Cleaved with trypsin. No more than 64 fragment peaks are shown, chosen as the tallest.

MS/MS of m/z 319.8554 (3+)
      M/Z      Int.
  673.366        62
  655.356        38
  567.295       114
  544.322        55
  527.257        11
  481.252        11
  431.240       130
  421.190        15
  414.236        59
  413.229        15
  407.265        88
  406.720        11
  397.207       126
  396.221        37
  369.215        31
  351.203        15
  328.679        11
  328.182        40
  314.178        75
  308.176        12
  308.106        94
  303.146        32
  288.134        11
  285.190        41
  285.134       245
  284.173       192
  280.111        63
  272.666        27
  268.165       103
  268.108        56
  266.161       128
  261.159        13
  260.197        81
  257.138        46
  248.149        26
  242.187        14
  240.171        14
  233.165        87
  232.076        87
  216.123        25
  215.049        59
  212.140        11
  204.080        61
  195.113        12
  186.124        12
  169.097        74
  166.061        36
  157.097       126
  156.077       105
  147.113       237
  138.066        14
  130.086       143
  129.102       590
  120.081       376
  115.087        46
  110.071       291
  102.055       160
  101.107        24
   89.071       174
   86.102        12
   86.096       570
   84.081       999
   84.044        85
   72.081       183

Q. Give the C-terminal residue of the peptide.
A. Lysine, i.e. K.

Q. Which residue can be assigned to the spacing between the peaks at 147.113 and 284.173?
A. A difference of 137.060 is observed; it matches histidine (H), residue mass 137.059.

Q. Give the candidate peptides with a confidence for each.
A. {"KGVELFHK": "99%"}

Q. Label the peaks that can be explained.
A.
imm(K-NH3)	84.08
y1-H2O	129.10
imm(L/I)	86.10
imm(F)	120.08
imm(H)	110.07
int(FH)	285.13
y1	147.11
y2	284.17
imm(V)	72.08
imm(E)	102.06
y1-NH3	130.09
y3	431.24
y2-H2O	266.16
int(GV)	157.10
b4-NH3	397.21
b3-NH3	268.17
int(LF-CO)	233.17
imm(E-H2O)	84.04
p-NH3+++	314.18
b2-NH3	169.10
y5	673.37
b4	414.24
y4	544.32
int(FH-CO)	257.14
b3	285.19
y5-H2O++	328.18
y5-H2O	655.36
b4-H2O	396.22
y4++	272.67
y3++	216.12
a1	101.11
y3-H2O	413.23
int(LF)	261.16
b2	186.12
y7-NH3++	406.72
int(ELFH)	527.26

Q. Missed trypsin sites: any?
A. The missed-cleavage count is 1, with no cut after K1.

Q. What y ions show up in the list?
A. y1, y2, y3, y4 and y5.